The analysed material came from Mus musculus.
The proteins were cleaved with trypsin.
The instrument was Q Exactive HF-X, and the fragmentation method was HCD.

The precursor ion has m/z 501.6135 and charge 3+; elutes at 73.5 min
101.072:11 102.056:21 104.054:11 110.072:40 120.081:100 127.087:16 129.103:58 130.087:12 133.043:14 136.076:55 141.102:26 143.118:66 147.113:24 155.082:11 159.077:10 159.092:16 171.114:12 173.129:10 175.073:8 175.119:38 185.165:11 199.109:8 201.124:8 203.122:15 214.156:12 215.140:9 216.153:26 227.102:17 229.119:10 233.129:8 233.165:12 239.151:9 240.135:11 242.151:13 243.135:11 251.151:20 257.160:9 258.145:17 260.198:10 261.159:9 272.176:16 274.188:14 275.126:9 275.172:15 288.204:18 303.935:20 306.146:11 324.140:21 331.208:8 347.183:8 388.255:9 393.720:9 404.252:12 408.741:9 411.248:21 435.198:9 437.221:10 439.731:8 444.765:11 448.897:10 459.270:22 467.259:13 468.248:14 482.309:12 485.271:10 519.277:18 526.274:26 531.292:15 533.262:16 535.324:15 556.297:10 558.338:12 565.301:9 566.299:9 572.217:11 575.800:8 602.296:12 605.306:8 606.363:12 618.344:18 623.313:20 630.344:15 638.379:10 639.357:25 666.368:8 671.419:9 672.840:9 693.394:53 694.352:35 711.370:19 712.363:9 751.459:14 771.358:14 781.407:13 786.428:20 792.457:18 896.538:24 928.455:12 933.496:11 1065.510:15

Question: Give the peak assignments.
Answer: 101.072 a1 | 102.056 immonium E | 120.081 b2-H2O 2+ | 129.103 y1-H2O | 130.087 y1-NH3 | 147.113 y1 | 239.151 b2-H2O | 240.135 b2-NH3 | 243.135 b4 2+ | 257.160 b2 | 258.145 y2-NH3 | 275.172 y2 | 306.146 internal-SAF | 347.183 b6-H2O 2+ | 388.255 y3 | 467.259 b4-H2O | 468.248 b4-NH3 | 485.271 b4 | 535.324 y4 | 565.301 b5-NH3 | 606.363 y5 | 693.394 y6 | 694.352 b6-NH3 | 711.370 b6 | 792.457 y7

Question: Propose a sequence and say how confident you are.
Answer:
- QKIDPEVSAFLQK (0.99)
Probably mixed in: AVADHIPQLVQGVR/3 at m/z 501.62, with 171.114 b2 | 175.119 y1 | 242.151 b3 | 274.188 y2 | 331.208 y3 | 459.270 y4 | 558.338 y5 | 671.419 y6 | 896.538 y8